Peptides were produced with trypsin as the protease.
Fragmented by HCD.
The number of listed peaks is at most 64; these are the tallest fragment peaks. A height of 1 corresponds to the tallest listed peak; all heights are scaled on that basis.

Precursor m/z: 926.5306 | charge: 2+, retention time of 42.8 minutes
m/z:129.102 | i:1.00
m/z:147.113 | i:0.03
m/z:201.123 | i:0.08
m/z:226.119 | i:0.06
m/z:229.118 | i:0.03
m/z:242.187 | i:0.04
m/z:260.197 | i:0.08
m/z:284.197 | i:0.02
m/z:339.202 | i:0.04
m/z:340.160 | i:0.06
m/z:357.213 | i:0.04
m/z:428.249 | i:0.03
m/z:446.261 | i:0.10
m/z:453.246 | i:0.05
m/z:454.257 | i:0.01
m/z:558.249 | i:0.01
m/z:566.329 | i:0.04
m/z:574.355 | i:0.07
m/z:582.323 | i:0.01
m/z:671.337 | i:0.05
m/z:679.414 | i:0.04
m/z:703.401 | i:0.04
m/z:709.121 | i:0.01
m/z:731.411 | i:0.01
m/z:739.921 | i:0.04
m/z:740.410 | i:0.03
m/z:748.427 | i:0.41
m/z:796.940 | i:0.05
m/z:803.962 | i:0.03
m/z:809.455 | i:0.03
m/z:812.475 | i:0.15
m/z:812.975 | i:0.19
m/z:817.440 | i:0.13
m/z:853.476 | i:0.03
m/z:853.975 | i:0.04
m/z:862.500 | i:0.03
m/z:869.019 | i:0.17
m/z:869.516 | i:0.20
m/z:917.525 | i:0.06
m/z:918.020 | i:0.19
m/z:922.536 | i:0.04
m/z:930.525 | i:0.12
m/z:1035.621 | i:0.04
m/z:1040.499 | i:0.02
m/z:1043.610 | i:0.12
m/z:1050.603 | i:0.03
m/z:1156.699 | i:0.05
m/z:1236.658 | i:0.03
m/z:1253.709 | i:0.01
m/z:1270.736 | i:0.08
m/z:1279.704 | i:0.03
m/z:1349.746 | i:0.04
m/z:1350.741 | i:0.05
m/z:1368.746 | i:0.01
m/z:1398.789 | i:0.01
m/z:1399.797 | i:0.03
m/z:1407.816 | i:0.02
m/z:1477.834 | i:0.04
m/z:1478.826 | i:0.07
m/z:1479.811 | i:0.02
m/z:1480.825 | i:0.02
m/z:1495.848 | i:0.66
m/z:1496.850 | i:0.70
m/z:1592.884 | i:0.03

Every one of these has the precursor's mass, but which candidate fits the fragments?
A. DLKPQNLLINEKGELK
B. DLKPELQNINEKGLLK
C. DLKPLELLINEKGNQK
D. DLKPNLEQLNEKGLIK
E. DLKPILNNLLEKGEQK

It is A, DLKPQNLLINEKGELK.

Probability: 0.99
Peaks accounted for: y(1)-H2O = 129.10 | y(1) = 147.11 | a(2) = 201.12 | int. PQ = 226.12 | b(2) = 229.12 | y(2)-H2O = 242.19 | y(2) = 260.20 | b(3)-H2O = 339.20 | int. PQN = 340.16 | b(3) = 357.21 | y(4)-H2O = 428.25 | y(4) = 446.26 | int. PQNL = 453.25 | b(10)-H2O^2 = 566.33 | y(5) = 574.36 | b(5) = 582.32 | int. PQNLLI = 679.41 | y(6) = 703.40 | y(13)-NH3^2 = 739.92 | y(13)^2 = 748.43 | b(14)^2 = 796.94 | y(14)-NH3^2 = 803.96 | b(7) = 809.46 | y(14)^2 = 812.48 | y(14)^2 isotope = 812.98 | y(7) = 817.44 | b(15)^2 = 853.48 | b(15)^2 isotope = 853.98 | y(15)^2 = 869.02 | y(15)^2 isotope = 869.52 | p-H2O^2 = 917.53 | p-NH3^2 = 918.02 | b(8) = 922.54 | y(8) = 930.53 | b(9) = 1035.62 | y(9) = 1043.61 | y(10) = 1156.70 | y(11)-NH3 = 1253.71 | y(11) = 1270.74 | y(12) = 1398.79 | y(13)-H2O = 1477.83 | y(13)-NH3 = 1478.83 | y(13) = 1495.85 | y(13) isotope = 1496.85